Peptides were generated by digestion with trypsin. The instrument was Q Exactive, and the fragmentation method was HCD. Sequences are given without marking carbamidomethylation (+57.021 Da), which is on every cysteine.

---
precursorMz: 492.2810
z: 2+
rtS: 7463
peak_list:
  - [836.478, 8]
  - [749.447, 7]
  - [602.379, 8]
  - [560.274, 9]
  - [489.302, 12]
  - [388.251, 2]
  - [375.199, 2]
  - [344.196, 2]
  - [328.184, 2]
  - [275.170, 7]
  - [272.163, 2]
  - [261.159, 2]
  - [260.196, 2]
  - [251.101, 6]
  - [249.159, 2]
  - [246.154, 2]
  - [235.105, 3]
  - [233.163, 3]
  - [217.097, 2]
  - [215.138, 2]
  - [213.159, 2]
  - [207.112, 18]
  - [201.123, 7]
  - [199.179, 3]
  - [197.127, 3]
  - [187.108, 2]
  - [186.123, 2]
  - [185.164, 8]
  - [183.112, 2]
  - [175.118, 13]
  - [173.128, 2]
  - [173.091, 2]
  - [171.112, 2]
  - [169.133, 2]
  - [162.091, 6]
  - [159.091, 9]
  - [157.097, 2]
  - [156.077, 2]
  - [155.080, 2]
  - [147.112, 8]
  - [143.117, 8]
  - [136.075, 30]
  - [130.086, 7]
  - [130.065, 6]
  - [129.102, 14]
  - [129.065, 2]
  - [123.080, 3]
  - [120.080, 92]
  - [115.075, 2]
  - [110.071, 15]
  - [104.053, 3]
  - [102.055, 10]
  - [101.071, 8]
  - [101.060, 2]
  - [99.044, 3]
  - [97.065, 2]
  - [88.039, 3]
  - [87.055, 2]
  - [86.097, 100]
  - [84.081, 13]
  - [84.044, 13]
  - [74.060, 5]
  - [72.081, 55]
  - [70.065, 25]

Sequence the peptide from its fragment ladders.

The precursor appears at m/z 492.2810 with charge 2+; its neutral mass is 982.547 Da.

y ions, from the C-terminus, starting at water plus a proton (19.018):
y1 147.112: +128.094 = K
y? 275.170: +128.058 = a gap (could be Q, or A + G, in either order)
y? 388.251: +113.081 = L/I
y? 489.302: +101.051 = T
y? 602.379: +113.077 = L/I
y? 749.447: +147.068 = F
y? 836.478: +87.031 = S
Between the last y ion and the whole peptide (MH+): 147.08 = F

Partial sequence: FSFLTL(128.058 Da)K. L is written for L/I.

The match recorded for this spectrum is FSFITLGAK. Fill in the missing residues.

GA accounts for the 128.058 gap (calc. 128.059).
Whole peptide: calculated 982.549 Da, measured 982.547.

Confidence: 99%
Peak assignments:
74.06,immonium T
84.08,immonium K-NH3
86.10,immonium L/I
101.07,int GA-CO
120.08,immonium F
129.07,int GA
129.10,y1-H2O
130.09,y1-NH3
143.12,int LG-CO
147.11,y1
171.11,int LG
197.13,int IT-H2O
201.12,y2-NH3
207.11,a2
215.14,int IT
217.10,b2-H2O
233.16,int FI-CO
235.11,b2
261.16,int FI
275.17,y3
388.25,y4
489.30,y5
602.38,y6
749.45,y7
836.48,y8